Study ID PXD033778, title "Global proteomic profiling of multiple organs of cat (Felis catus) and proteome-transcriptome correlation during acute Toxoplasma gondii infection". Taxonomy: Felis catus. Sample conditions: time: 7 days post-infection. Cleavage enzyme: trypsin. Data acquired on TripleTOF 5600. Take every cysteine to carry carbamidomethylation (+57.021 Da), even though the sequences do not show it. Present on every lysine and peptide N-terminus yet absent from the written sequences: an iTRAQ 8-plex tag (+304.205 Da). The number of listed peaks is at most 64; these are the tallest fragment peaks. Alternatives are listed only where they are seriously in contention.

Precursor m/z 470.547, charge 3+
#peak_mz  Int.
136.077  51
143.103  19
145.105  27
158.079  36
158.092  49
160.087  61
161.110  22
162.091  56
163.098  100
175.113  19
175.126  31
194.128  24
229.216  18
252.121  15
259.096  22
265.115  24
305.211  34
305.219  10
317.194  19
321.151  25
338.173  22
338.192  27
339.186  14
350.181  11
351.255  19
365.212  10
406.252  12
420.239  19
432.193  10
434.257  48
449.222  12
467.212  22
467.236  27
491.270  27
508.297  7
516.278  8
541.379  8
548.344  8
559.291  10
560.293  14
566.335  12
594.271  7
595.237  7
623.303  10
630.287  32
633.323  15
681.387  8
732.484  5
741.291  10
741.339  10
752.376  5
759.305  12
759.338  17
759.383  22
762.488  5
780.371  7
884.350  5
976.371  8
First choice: EGCEYEYR (0.95)
Modifications: only the fixed ones
Matched intensity: 26%
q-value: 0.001
Species: Felis catus
Neutral mass: 1408.619 Da
Residues whose order the peaks leave open: Y5-R8
Ion assignments: {"136.077": "imm. Y", "158.092": "y1-NH3", "305.211": "intact tag", "321.151": "y2-NH3", "434.257": "b1", "449.222": "y3-H2O", "491.270": "b2", "623.303": "a3", "630.287": "y4", "759.338": "y5", "976.371": "y7"}